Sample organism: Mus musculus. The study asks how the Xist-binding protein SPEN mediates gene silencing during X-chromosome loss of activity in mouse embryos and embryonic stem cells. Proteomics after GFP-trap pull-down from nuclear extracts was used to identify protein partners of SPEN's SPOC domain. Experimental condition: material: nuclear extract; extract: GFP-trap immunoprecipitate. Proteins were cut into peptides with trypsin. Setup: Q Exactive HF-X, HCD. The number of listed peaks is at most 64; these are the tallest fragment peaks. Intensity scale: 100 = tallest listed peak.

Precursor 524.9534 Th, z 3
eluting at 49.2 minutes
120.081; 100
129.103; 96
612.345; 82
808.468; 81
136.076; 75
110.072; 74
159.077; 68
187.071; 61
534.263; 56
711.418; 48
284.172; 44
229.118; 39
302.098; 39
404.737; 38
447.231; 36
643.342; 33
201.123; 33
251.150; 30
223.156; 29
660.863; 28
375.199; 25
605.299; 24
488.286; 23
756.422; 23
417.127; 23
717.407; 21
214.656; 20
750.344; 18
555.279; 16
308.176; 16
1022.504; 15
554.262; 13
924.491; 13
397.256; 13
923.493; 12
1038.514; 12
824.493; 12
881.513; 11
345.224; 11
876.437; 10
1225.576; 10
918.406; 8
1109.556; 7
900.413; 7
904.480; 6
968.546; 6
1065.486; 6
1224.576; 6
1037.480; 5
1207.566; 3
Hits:
#1 GVDRLLGLGSASGSAGR, probability 0.90
Theoretical neutral mass: 1571.8380 Da
Error: +0.3 ppm
Cleavages seen: 6 of 16
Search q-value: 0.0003
Protein: Multiple myeloma tumor-associated protein 2 homolog (Mmtag2, Q99LX5)
Observed mass: 1571.838 Da
Residues the ladder does not order: G1-G7, G13-R17
Annotation:
129.103: a2
447.231: y5
534.263: y6
605.299: y7
711.418: b7
824.493: b8
881.513: b9
968.546: b10
Likely co-fragmented peptide: VDKQTALLDADDPVSQLHK (4+), giving y2 284.172, y3 397.256, y5 612.345, b6 643.342, b7 756.422, y7 808.468, y8 923.493, y9 1038.514, y10 1109.556, y11 1224.576